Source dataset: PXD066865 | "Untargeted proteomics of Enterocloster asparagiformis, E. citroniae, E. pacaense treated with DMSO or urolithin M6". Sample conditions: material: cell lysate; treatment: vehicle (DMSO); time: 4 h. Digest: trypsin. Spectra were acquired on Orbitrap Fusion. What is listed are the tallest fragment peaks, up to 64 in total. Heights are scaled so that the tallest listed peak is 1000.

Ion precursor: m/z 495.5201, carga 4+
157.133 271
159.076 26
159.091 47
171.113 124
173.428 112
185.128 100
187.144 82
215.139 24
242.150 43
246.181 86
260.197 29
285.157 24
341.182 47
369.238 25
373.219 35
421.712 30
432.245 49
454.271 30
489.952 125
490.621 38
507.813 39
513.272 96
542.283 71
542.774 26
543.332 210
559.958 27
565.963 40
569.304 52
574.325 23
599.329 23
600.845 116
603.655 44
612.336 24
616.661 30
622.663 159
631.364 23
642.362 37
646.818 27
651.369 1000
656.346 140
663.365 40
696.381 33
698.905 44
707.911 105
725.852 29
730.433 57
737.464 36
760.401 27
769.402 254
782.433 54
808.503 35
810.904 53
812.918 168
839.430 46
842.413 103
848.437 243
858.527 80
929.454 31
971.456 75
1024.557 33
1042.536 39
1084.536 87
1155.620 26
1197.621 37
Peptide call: IGLASPDKILEWSHGEVK
Confidence in the match: 99%
Elemental formula: C90H143N23O27 | Error: -0.5 ppm | Matched intensity: 47% | Bonds covered: 13 of 17 | Precursor neutral mass: 1978.051 Da | Order not shown by the fragments: P6-D7, W12-S13, G15-E16, V17-K18
Identified fragments: internal LA-CO = 157.133, internal AS = 159.076, W immonium = 159.091, b2 = 171.113, internal LA = 185.128, internal GLA = 242.150, y2 = 246.181, y5^2+ = 285.157, internal PDK = 341.182, y7^2+ = 421.712, y4 = 432.245, y13^3+ = 513.272, y14^3+ = 542.283, y9^2+ = 542.774, y15^3+ = 565.963, y5 = 569.304, y16^3+ = 603.655, y17^3+ = 622.663, y11^2+ = 663.365, y13-H2O^2+ = 760.401, y13^2+ = 769.402, b8 = 782.433, y14^2+ = 812.918, y15-H2O^2+ = 839.430, y7 = 842.413, y15^2+ = 848.437, y8 = 971.456, y9 = 1084.536, y10 = 1197.621